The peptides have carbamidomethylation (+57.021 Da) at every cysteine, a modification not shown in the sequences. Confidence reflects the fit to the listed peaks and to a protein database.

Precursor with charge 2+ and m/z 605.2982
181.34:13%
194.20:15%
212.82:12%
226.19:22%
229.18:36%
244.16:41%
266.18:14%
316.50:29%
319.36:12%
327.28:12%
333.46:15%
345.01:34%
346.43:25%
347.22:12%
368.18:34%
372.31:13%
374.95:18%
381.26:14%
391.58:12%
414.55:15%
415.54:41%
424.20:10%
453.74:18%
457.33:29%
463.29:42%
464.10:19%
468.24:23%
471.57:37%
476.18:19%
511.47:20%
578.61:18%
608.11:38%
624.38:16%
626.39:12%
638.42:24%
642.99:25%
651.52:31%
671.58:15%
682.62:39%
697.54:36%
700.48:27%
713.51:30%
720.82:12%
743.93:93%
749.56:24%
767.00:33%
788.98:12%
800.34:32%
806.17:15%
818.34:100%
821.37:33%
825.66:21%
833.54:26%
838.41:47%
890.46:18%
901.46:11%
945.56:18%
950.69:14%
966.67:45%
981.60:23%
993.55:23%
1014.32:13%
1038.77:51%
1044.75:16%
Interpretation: [Carbamyl]-QGYFVEAQPK (0.90)
Error: -0.6 ppm; Cleavages seen: 7 of 9; Source protein: Serum amyloid P-component (APCS, P02743); Protein's organism: Homo sapiens; Precursor neutral mass: 1208.582 Da; Stretches of unproven order: E6-A7, P9-K10
Fragment assignments: 244.16 is y2, 372.31 is y3, 671.58 is y6, 818.34 is y7, 981.60 is y8, 1038.77 is y9, 229.18 is b2, 638.42 is b5, 838.41 is b7, 966.67 is b8, 226.19 is y2-H2O

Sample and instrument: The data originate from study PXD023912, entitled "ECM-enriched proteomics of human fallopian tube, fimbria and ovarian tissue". Source species: Homo sapiens. Recorded for this sample: material: ovary; clinical group: healthy; extract: ECM-enriched fraction. Enzyme used for proteolysis: trypsin. The mass spectrometer was Q Exactive. The fragment scans are low resolution (about ±0.5 m/z).